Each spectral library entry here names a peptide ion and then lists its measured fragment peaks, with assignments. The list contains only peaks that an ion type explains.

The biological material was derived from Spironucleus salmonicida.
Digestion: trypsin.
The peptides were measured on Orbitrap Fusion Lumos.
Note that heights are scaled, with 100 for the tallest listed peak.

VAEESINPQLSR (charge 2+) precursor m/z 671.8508
171.112 33% "b2"
259.092 10% "internal-EE"
300.155 12% "b3"
459.209 14% "internal-EESI"
600.345 100% "y5"
714.387 88% "y6"
827.471 36% "y7"
914.503 85% "y8"
1043.547 17% "y9"
1044.548 19% "y9 iso1"
1172.588 49% "y10"
Estimated probability: 0.99

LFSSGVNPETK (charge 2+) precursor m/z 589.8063
120.081 27% "immonium F"
129.102 3% "y1-18"
227.102 3% "internal-PE"
233.164 58% "a2"
235.106 4% "internal-FS"
248.160 12% "y2"
261.159 13% "b2"
474.255 33% "y4"
744.385 20% "y7"
831.422 22% "y8"
918.450 100% "y9"
1065.520 10% "y10"
1066.520 11% "y10 iso1"
Estimated probability: 0.99

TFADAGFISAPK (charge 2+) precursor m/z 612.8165
120.080 10% "immonium F"
221.127 100% "a2"
244.164 22% "y2"
249.122 12% "b2"
302.149 9% "b3-18"
315.201 7% "y3"
719.407 21% "y7"
790.447 23% "y8"
905.468 30% "y9"
976.505 71% "y10"
Estimated probability: 0.99

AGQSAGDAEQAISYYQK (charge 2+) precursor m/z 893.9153
129.066 5% "b2"
136.076 5% "immonium Y"
186.087 6% "internal-GQ"
244.093 5% "internal-AGD"
257.125 28% "b3"
257.160 5% "y2-18"
258.145 18% "y2-17"
275.171 8% "y2"
292.129 6% "internal-YQ"
326.145 6% "b4-18"
344.156 19% "b4"
397.182 10% "b5-18"
415.194 7% "b5"
438.235 38% "y3"
444.172 5% "internal-DAEQ"
569.232 5% "b7-18"
601.298 24% "y4"
640.265 6% "b8-18"
641.252 6% "b8-17"
688.328 100% "y5"
801.413 28% "y6"
872.452 21% "y7"
983.487 6% "y8-17"
1000.509 30% "y8"
1129.546 32% "y9"
1200.588 29% "y10"
1315.620 21% "y11"
1372.634 76% "y12"
1443.673 23% "y13"
1530.705 30% "y14"
Estimated probability: 0.99